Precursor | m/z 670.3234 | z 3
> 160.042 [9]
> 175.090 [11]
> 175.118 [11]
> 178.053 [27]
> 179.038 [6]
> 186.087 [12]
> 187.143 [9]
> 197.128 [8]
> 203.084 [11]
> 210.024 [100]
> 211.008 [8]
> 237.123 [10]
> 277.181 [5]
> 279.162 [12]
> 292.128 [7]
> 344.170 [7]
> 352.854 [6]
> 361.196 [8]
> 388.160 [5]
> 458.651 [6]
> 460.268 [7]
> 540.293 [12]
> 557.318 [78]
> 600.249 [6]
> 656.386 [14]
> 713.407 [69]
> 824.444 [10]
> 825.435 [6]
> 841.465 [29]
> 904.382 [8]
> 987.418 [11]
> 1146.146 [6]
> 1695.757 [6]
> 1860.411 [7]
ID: MAGQTGASAETYQGVPVWR
Assignment confidence: 99%
Molecular formula: C87H133N25O28S | Error: +0.6 ppm | Matched intensity: 60% | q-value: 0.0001
Assignments: 175.118: y1, 361.196: y2, 460.268: y3, 557.318: y4, 279.162: y4²⁺, 656.386: y5, 713.407: y6, 841.465: y7, 203.084: b2, 388.160: b4, 904.382: b10, 344.170: y2-NH3, 540.293: y4-NH3, 824.444: y7-NH3, 987.418: b11-H2O, 175.090: a2, 186.087: internal GQ, 197.128: internal VP, 292.128: internal YQ

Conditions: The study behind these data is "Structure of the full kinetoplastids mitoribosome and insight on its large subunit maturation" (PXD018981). The study's record names Leishmania tarentolae and Trypanosoma cruzi cruzi. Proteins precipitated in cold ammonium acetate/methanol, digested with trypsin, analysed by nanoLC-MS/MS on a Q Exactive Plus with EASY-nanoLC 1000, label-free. The digesting enzyme was trypsin.